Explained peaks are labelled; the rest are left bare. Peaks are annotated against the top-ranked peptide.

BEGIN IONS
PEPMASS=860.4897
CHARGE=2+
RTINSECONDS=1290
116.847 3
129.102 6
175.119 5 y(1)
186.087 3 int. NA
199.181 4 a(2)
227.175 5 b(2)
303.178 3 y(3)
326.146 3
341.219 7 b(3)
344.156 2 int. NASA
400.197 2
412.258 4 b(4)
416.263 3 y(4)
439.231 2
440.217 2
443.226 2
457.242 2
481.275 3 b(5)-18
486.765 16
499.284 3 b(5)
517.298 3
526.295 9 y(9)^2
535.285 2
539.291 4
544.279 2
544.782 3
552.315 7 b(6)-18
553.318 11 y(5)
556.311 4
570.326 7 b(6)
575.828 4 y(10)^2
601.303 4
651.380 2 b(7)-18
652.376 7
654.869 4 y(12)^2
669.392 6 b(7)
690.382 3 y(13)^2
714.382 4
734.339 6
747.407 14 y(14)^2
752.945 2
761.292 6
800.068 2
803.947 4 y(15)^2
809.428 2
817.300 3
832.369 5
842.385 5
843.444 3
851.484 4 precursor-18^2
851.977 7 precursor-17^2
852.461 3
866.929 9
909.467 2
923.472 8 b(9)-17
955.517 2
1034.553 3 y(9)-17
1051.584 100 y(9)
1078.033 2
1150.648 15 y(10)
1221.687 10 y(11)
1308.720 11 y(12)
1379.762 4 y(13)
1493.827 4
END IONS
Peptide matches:
- LLNASAVPC(+71.04)KVHLGAR, favoured

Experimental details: Sample from Akkermansia muciniphila ATCC BAA-835. Sample details: strain: MucT (ATCC BAA-835); material: cells; medium: basal medium; treatment: vehicle control; time: 21 h. Peptides were produced with trypsin as the protease. These are HCD spectra acquired on Orbitrap Exploris 480.